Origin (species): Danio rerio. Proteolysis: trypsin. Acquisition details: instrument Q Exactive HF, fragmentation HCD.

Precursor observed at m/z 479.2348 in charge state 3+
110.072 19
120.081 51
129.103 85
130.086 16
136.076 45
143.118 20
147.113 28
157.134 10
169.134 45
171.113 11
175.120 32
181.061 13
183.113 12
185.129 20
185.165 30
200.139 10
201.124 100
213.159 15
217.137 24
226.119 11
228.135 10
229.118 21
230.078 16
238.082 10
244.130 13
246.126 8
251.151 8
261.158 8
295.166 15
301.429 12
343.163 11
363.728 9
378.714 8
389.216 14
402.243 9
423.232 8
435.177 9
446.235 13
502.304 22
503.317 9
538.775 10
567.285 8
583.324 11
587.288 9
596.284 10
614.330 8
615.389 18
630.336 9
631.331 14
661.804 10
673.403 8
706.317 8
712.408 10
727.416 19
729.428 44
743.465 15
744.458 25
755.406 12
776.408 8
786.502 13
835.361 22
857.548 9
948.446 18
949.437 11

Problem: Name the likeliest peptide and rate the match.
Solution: LMDKLEEMANNK
Match confidence: 99%
Other possibilities: none close

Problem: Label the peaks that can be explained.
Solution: 129.103 = y1-H2O, 130.086 = y1-NH3, 147.113 = y1, 217.137 = a2, 244.130 = y2-NH3, 261.158 = y2, 446.235 = y4, 538.775 = y9^2, 583.324 = b5-H2O, 587.288 = y10-H2O^2, 596.284 = y10^2, 661.804 = y11^2, 706.317 = y6, 835.361 = y7, 948.446 = y8

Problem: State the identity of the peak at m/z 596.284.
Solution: For m/z 596.284, the assignment is y10^2: the last 10 residues (DKLEEMANNK), charge 2+.

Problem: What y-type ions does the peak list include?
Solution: y1, y2, y4, y6, y7, y8, y9, y10 and y11.

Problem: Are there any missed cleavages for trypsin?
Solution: Number missed: 1, directly after K4.